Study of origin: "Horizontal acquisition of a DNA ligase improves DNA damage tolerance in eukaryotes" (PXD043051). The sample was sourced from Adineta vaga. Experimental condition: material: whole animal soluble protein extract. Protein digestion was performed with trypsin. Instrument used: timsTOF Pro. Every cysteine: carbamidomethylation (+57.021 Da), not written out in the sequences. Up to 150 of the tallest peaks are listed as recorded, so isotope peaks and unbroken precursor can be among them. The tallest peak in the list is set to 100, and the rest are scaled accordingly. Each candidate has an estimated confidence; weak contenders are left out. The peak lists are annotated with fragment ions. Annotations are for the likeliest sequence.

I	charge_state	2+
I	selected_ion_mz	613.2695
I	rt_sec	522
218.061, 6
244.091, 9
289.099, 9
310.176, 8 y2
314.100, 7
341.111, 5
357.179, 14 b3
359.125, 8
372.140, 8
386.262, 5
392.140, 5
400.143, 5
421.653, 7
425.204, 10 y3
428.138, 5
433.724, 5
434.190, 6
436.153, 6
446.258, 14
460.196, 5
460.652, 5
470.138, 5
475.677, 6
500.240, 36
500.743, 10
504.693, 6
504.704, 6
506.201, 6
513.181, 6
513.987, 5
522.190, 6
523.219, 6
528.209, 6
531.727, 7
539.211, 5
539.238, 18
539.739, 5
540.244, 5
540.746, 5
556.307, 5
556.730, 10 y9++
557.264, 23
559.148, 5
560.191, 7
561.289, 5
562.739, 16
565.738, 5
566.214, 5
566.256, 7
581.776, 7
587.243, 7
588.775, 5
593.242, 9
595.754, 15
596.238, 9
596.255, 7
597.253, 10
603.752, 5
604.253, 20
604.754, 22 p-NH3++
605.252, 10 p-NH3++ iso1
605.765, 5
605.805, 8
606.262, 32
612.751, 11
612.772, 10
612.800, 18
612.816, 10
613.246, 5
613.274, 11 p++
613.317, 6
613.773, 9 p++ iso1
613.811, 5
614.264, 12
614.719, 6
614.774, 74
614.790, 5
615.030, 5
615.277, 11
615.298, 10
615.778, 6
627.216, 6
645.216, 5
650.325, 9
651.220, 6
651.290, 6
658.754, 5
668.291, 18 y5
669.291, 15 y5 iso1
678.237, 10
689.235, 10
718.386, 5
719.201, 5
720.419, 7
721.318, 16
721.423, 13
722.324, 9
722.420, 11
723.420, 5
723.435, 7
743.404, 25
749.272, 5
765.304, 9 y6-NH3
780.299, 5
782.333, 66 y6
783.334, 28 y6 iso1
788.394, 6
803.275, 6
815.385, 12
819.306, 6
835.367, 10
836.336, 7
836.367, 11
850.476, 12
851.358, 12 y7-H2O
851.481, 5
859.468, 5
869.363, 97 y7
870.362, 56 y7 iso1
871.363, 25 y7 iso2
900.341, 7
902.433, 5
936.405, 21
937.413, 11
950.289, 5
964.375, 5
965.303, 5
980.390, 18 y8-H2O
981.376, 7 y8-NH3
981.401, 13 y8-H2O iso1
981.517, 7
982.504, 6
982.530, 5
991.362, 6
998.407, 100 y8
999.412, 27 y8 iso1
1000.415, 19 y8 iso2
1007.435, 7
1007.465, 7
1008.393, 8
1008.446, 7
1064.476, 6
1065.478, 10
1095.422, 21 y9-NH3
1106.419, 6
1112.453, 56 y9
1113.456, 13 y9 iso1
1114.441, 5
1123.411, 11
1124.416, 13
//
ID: LNESNENDYK
How sure: 99%
Could also be: n/a
Calculated monoisotopic mass: 1224.5259 Da
Mass error: -1.2 ppm
Intensity explained: 39%
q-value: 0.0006
Stretches of unproven order: E6-N7, Y9-K10